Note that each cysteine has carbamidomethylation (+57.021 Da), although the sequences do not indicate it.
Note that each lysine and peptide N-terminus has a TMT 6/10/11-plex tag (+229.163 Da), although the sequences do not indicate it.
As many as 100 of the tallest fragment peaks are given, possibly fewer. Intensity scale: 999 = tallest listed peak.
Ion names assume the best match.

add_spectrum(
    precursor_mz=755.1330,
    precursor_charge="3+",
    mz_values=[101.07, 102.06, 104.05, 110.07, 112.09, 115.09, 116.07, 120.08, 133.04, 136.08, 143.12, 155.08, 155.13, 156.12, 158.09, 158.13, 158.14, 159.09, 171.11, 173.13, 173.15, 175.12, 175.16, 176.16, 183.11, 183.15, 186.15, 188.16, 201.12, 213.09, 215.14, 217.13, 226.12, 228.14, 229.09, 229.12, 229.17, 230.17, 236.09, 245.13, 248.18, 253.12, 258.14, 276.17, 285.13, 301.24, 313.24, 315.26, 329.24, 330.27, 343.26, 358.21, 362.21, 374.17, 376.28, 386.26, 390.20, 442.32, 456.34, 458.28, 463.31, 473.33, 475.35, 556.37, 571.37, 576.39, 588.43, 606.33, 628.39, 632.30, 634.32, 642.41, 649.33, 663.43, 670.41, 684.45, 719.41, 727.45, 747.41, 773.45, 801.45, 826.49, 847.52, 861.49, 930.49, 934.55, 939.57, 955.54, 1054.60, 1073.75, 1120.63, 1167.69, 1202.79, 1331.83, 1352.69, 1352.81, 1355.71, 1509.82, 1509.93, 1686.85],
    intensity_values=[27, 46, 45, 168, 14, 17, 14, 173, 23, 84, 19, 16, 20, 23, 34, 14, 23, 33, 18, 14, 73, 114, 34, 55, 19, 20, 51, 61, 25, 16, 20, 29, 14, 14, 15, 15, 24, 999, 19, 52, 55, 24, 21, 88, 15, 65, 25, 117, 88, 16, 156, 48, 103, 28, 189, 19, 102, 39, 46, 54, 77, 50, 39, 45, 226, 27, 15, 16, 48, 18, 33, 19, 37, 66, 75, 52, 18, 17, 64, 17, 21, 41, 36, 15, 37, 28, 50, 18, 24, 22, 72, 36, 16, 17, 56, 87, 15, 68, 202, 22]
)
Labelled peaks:
imm. E: 102.06
imm. M: 104.05
imm. R-NH3: 112.09
tag ion: 230.17
a1: 315.26
b1: 343.26
y1: 376.28
b2: 456.34
y2: 475.35
b3: 571.37
y3: 588.43
b4: 684.45
y7: 1352.81
Putative peptide: ILDLRAM(ox)MEKLVK (low, 55%) or ILDLRAMM(ox)EKLVK (low, 45%)
The fragments leave the site open.
Protein: Signal transducer and activator of transcription 2 (STAT2, P52630) | Residues: 149-161

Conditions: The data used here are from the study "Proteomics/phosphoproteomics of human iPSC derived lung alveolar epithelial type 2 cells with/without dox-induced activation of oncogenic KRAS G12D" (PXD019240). The sample originates from Homo sapiens. Conditions of this sample: strain: iPSC line with NKX2-1 GFP and SFTPC tdTomato reporters; material: iPSC-derived alveolar epithelial type 2 cells; genotype: doxycycline-inducible KRAS G12D in AAVS1; extract: whole proteome; tmt mix: doxycycline vs vehicle. The peptides result from digestion with trypsin. Measured on Q Exactive HF-X. Charge deconvolution was applied to those fragments whose charge was readable.